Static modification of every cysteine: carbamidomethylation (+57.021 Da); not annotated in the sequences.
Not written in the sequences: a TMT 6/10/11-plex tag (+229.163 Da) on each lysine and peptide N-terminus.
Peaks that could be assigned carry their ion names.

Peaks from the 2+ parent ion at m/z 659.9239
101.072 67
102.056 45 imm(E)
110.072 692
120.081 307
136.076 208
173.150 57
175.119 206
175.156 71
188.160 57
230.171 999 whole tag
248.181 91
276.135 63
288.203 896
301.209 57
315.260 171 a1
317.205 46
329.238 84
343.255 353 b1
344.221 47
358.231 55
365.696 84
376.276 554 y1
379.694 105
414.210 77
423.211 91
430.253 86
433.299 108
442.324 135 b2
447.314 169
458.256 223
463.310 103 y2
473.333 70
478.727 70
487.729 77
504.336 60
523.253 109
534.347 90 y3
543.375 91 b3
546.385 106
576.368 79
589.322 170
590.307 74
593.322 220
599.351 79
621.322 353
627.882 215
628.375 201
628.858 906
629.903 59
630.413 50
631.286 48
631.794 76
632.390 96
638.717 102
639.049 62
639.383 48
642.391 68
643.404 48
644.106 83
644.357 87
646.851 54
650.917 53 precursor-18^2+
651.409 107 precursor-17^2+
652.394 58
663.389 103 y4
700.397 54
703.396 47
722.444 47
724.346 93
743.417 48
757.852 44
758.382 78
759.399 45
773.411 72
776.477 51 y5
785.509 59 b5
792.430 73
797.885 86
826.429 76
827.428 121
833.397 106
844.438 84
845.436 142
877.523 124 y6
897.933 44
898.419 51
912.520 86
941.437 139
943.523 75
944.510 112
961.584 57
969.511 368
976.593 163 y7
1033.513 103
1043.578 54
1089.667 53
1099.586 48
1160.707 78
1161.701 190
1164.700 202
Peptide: IVTIEASK
How sure: 99%
Precursor error: +4.5 ppm
Matched intensity: 23%
Bond coverage: 7 of 7
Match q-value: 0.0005
Neutral mass: 1317.833 Da
Order taken from the database: none

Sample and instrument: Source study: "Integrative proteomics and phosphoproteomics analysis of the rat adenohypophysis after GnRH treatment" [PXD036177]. Organism(s): Rattus norvegicus. Conditions of this sample: material: adenohypophysis; multiplexed conditions: negative control and GnRH (gonadorelin) treated. Protease for the digest: trypsin. Instrument: Q Exactive HF; fragmentation: HCD.